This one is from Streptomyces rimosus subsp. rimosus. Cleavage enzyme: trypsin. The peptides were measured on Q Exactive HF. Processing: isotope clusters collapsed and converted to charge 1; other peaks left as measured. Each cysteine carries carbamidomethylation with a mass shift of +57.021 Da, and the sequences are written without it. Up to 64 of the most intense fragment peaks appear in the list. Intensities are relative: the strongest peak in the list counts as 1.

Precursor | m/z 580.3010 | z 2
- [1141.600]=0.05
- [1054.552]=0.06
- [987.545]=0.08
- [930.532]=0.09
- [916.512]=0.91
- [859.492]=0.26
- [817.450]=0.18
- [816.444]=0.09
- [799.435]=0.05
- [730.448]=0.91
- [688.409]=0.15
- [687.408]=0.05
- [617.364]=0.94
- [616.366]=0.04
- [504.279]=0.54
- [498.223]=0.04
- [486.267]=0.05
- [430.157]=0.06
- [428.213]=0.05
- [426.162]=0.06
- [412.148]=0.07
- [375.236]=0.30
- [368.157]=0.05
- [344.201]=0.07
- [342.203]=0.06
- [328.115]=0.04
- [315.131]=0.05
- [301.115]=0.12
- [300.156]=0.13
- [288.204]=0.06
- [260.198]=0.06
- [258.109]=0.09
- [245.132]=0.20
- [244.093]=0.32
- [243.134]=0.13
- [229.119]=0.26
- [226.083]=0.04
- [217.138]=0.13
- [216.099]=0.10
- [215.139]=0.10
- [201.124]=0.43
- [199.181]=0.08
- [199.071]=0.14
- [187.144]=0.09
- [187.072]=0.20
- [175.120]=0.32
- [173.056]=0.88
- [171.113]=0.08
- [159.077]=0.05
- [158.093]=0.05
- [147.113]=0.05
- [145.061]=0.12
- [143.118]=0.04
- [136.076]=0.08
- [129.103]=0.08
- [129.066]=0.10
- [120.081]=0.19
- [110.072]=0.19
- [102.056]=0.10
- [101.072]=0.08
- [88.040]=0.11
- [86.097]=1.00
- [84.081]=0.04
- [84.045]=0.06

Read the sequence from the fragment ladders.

Given a precursor m/z of 580.3010 and a charge of 2+, the neutral mass equals 1158.587 Da.

y series, C-terminal residue first, counted from water plus a proton (19.018):
y1 175.120: +156.102 = R
y2 288.204: +113.084 = L/I
y3 375.236: +87.032 = S
y4 504.279: +129.043 = E
y5 617.364: +113.085 = L/I
y6 730.448: +113.084 = L/I
y7 859.492: +129.044 = E
y8 916.512: +57.020 = G
y9 987.545: +71.033 = A
Remainder from the last y ion to MH+: 172.05 = maybe D + G; order not shown

Stepping through the b ions from the N-terminus, beginning from a proton (1.007):
b2 173.056: +172.049 = maybe D + G; order not shown
b3 244.093: +71.037 = A
b4 301.115: +57.022 = G
b5 430.157: +129.042 = E

Putting the steps together: {172.049}AGELLESLR. This is not a full sequence. Any L could be I.

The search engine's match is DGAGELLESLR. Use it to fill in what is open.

172.049 Da is DG, whose residues add up to 172.048.
The peptide's calculated mass is 1158.588 Da.

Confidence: secure
Ion assignments: 84.05: imm. E-H2O, 86.10: imm. L/I, 88.04: a1, 101.07: int. GA-CO, 102.06: imm. E, 129.07: int. GA, 145.06: a2, 158.09: y1-NH3, 159.08: int. GE-CO, 173.06: b2, 175.12: y1, 187.07: int. GE, 201.12: int. SL, 215.14: int. EL-CO, 216.10: a3, 226.08: b3-H2O, 243.13: int. EL, 244.09: b3, 258.11: int. AGE, 288.20: y2, 300.16: int. GEL, 301.12: b4, 315.13: int. GAGE, 375.24: y3, 412.15: b5-H2O, 430.16: b5, 486.27: y4-H2O, 504.28: y4, 617.36: y5, 730.45: y6, 859.49: y7, 916.51: y8, 987.55: y9